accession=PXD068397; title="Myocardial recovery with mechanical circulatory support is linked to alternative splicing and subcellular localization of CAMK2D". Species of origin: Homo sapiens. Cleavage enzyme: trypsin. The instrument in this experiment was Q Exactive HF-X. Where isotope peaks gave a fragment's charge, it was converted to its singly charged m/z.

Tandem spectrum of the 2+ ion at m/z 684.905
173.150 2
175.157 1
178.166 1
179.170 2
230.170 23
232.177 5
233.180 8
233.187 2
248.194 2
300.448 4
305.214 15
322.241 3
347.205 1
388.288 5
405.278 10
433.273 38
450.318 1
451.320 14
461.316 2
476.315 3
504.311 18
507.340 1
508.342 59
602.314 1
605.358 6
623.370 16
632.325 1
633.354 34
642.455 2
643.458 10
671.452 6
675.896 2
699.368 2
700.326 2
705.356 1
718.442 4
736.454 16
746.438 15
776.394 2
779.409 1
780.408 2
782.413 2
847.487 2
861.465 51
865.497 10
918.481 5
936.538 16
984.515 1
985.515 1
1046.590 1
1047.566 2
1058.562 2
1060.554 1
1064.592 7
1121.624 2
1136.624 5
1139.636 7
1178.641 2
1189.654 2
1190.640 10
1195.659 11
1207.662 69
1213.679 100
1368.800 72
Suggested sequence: (tmtpro)-QAELDGK(tmtpro)
Match confidence: 0.99
Elemental formula: C47[13C]14H103N11[15N]4O19 | Share of listed intensity explained: 56% | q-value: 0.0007 | Organism: Homo sapiens
Assigned peaks: 305.214 intact tag, 405.278 a1, 433.273 b1, 451.320 y1, 476.315 a2, 504.311 b2, 508.342 y2, 605.358 a3, 623.370 y3, 633.354 b3, 675.896 prec-H2O^2, 718.442 y4-H2O, 736.454 y4, 746.438 b4, 847.487 y5-H2O, 861.465 b5, 865.497 y5, 918.481 b6, 936.538 y6, 1368.800 prec